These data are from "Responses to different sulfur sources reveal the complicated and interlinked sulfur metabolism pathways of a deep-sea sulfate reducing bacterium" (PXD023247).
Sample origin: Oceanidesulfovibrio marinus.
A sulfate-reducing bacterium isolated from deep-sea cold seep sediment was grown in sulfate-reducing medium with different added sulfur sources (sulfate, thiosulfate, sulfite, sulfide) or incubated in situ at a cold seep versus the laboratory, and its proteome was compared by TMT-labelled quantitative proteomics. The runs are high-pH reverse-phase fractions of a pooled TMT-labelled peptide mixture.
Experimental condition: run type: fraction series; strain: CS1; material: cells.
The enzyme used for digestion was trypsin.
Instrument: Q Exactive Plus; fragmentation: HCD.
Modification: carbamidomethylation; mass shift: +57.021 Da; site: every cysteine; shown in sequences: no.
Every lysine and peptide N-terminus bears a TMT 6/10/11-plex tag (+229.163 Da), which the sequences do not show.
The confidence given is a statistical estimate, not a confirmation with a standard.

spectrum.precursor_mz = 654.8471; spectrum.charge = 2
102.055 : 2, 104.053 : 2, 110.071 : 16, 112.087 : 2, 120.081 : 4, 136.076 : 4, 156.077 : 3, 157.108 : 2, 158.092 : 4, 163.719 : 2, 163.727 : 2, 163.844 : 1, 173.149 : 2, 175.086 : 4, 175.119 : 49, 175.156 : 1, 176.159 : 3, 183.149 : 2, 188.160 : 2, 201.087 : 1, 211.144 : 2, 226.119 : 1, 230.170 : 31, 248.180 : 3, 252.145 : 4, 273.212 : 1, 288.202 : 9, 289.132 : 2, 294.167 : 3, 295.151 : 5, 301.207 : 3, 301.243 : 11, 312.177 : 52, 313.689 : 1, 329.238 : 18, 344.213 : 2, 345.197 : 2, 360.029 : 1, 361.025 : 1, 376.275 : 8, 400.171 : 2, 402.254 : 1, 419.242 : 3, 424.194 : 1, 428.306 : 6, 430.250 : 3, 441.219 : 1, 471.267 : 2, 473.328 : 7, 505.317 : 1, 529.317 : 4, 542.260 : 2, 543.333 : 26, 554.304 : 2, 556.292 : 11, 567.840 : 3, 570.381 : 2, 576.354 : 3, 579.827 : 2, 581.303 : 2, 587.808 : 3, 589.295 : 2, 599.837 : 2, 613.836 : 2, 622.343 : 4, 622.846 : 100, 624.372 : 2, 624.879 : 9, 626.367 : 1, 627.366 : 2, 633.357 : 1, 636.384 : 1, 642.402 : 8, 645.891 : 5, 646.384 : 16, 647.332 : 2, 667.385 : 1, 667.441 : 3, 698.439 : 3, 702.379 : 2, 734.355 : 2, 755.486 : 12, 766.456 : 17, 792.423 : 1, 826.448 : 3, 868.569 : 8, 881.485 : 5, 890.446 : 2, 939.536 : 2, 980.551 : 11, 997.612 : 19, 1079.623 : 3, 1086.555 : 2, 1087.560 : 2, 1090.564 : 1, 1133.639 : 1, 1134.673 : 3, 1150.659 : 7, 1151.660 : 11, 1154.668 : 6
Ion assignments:
* 175.119 = y1
* 419.242 = y3
* 301.207 = b1
* 430.250 = b2
* 890.446 = b6
* 157.108 = y1-H2O
* 158.092 = y1-NH3
* 289.132 = y2-NH3
* 626.367 = b4-CH4SO
* 826.448 = b6-CH4SO
* 939.536 = b7-CH4SO
* 273.212 = a1
* 402.254 = a2
* 622.846 = parent-CH4SO(2+)
* 102.055 = immonium E
* 104.053 = immonium M
* 112.087 = immonium R-NH3
* 230.170 = cleaved tag
Rank 1: AEM[Oxidation]LAELMR (0.85)
Mods: oxidation on M3; Chemical formula: C52[13C]4H98N13[15N]O17S2; Theoretical neutral mass: 1307.6780 Da; Matched intensity: 33%; Bond coverage: 4 of 8; Observed mass: 1307.680 Da
Looks chimeric with: VVDVLLEHR (2+), giving y2 312.177, b2 428.306, y3 441.219, b3 543.333, y4 554.304, b4 642.402, y5 667.385, b5 755.486, y6 766.456, b6 868.569, y7 881.485, y8 980.551, b7 997.612, b8 1134.673